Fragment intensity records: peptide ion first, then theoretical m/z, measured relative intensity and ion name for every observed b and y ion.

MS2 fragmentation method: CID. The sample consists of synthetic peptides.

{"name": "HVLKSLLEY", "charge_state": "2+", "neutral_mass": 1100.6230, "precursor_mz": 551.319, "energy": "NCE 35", "mz": [182.081, 237.135, 311.124, 339.719, 350.219, 396.261, 424.208, 460.782, 478.314, 537.292, 565.346, 624.324, 678.430, 752.419, 791.514, 865.503, 920.556, 964.571], "RelativeIntensity": [6, 52, 5, 2, 9, 6, 5, 85, 7, 2, 2, 2, 9, 11, 43, 100, 13, 19], "ion": ["y1", "b2", "y2", "b6++", "b3", "b7++", "y3", "b8++", "b4", "y4", "b5", "y5", "b6", "y6", "b7", "y7", "b8", "y8"]}

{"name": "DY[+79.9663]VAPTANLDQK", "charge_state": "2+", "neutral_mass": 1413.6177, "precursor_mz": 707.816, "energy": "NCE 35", "mz": [275.171, 359.064, 390.198, 458.132, 503.282, 529.169, 617.325, 626.222, 650.303, 688.362, 727.270, 789.410, 798.307, 886.463, 912.350, 957.500, 1025.434, 1056.568, 1140.461, 1268.520], "RelativeIntensity": [2, 16, 2, 36, 3, 45, 8, 2, 2, 3, 1, 3, 7, 100, 2, 26, 4, 10, 5, 3], "ion": ["y2", "b2", "y3", "b3", "y4", "b4", "y5", "b5", "y11++", "y6", "b6", "y7", "b7", "y8", "b8", "y9", "b9", "y10", "b10", "b11"]}

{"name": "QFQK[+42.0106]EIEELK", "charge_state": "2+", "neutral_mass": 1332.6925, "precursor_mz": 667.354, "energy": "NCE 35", "mz": [260.197, 276.134, 380.708, 389.239, 404.193, 408.716, 465.761, 473.237, 518.282, 529.790, 537.759, 574.298, 594.301, 603.324, 631.366, 703.341, 760.409, 816.425, 930.514, 945.468, 1058.573, 1074.510, 1187.594, 1205.641], "RelativeIntensity": [29, 7, 1, 38, 14, 13, 3, 6, 100, 31, 9, 8, 4, 21, 55, 5, 59, 15, 42, 14, 23, 17, 22, 5], "ion": ["y2", "b2", "y6++", "y3", "b3", "b6++", "y7++", "b7++", "y4", "y8++", "b8++", "b4", "b9++", "y9++", "y5", "b5", "y6", "b6", "y7", "b7", "y8", "b8", "b9", "y9"]}

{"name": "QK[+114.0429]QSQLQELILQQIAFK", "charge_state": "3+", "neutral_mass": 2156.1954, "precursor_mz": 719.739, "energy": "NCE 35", "mz": [239.655, 293.651, 294.181, 357.680, 365.218, 367.713, 371.204, 414.222, 424.255, 478.302, 480.797, 499.262, 537.340, 542.773, 586.294, 599.315, 601.861, 606.361, 655.857, 665.890, 712.399, 722.432, 734.420, 776.428, 786.461, 827.437, 829.977, 840.457, 847.504, 894.007, 896.999, 932.518, 955.496, 960.588, 1006.052, 1015.076, 1073.672, 1084.538, 1197.622, 1202.714, 1310.706], "RelativeIntensity": [1, 2, 49, 5, 30, 2, 4, 3, 5, 15, 3, 7, 5, 7, 8, 16, 11, 38, 35, 9, 2, 1, 20, 12, 18, 8, 6, 36, 27, 11, 47, 100, 8, 14, 60, 6, 2, 5, 4, 5, 3], "ion": ["y4++", "b4++", "y2", "b5++", "y3", "y6++", "b2", "b6++", "y7++", "y4", "y8++", "b3", "y9++", "b8++", "b4", "b9++", "y10++", "y5", "b10++", "y11++", "b11++", "y12++", "y6", "b12++", "y13++", "b6", "y14++", "b13++", "y7", "y15++", "b14++", "b15++", "b7", "y8", "b16++", "y16++", "y9", "b8", "b9", "y10", "b10"]}

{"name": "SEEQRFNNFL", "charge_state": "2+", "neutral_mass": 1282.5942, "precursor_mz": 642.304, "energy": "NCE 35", "mz": [217.082, 279.170, 346.124, 393.213, 474.183, 503.223, 507.256, 534.267, 576.757, 598.788, 630.284, 654.325, 777.353, 810.426, 891.396, 938.484, 1005.438, 1067.527, 1152.507], "RelativeIntensity": [3, 11, 3, 4, 2, 8, 3, 9, 100, 4, 10, 3, 8, 3, 12, 3, 17, 3, 2], "ion": ["b2", "y2", "b3", "y3", "b4", "b8++", "y4", "y8++", "b9++", "y9++", "b5", "y5", "b6", "y6", "b7", "y7", "b8", "y8", "b9"]}